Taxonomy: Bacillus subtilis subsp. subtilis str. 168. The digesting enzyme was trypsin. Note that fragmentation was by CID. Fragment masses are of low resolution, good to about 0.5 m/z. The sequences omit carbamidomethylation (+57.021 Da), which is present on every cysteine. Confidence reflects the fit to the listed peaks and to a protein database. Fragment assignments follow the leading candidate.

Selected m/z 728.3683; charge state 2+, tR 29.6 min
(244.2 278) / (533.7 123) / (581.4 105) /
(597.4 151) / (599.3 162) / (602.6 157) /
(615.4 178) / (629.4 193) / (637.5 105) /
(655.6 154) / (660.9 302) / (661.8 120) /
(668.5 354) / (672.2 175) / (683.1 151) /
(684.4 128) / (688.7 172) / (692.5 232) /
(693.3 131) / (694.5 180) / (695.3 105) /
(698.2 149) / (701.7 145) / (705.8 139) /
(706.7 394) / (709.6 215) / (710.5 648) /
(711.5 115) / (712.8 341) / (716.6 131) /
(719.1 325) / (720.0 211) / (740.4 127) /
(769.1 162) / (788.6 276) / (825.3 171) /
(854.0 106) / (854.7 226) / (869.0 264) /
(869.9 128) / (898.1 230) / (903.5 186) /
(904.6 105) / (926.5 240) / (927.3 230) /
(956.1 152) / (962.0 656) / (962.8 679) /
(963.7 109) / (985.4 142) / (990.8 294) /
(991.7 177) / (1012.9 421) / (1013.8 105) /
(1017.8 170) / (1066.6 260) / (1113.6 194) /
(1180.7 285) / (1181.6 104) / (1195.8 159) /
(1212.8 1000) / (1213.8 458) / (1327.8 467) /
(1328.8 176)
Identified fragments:
244.2 → y2
602.6 → y5
655.6 → b11²⁺ or y11-H2O²⁺
668.5 → b5
719.1 → parent-H2O²⁺
788.6 → y7
903.5 → y8
904.6 → y8+i
1066.6 → y9
1113.6 → b9
1180.7 → y10
1181.6 → y10+i
1195.8 → b10-NH3
1212.8 → b10
1213.8 → b10+i
1327.8 → y11
1328.8 → y11+i
Proposed peptides:
* KFNYDSVMQVPK [99%]
PTMs: none
Molecular formula: C66H102N16O19S
Calculated monoisotopic mass: 1454.7228 Da
Error: -0.5 ppm
Share of listed intensity explained: 33%
Backbone bonds with an ion: 8 of 11
Protein match: Large ribosomal subunit protein uL5 (rplE, P12877)
Residues: 19-30
Measured neutral mass: 1454.722 Da
Peptide ends: one end was not made by the enzyme
Residues whose order the peaks leave open: S6-V7, M8-Q9, P11-K12